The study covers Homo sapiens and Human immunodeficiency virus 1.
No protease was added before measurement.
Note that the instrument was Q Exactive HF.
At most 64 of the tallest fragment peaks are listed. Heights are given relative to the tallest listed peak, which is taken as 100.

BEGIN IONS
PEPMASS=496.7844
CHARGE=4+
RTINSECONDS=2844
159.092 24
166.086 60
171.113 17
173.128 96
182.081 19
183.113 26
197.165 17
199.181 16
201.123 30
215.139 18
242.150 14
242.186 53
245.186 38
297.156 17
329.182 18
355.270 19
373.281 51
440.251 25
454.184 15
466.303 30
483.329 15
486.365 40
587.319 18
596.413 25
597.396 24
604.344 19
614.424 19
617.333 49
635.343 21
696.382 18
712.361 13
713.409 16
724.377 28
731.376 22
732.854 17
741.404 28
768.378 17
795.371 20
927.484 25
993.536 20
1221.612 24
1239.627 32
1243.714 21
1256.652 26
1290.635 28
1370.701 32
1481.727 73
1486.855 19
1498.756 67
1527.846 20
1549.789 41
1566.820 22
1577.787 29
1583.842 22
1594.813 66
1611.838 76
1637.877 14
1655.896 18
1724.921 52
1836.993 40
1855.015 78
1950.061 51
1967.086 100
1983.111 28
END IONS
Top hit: KSIQFHWKNSNQIKIL
Est. probability: 0.99
PTMs: none; Elemental formula: C92H146N26O23; Calculated monoisotopic mass: 1983.1054 Da; Matched intensity: 42%; Bond coverage: 10 of 15; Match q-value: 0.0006; Source protein: T-cell surface glycoprotein CD4 (CD4, P01730); Location: 47-62; Order taken from the database: K1-I3, K8-S10
Marked peaks: 159.092 W immonium | 245.186 y2 | 329.182 internal SIQ | 355.270 y3-H2O | 373.281 y3 | 440.251 b4-NH3 | 483.329 internal QIKI | 486.365 y4 | 587.319 b5-NH3 | 597.396 y5-NH3 | 604.344 b5 | 614.424 y5 | 713.409 a6 | 724.377 b6-NH3 | 741.404 b6 | 927.484 b7 | 1239.627 b10-NH3 | 1243.714 y10 | 1256.652 b10 | 1370.701 b11 | 1481.727 b12-NH3 | 1498.756 b12 | 1527.846 y12 | 1583.842 a13 | 1594.813 b13-NH3 | 1611.838 b13 | 1655.896 y13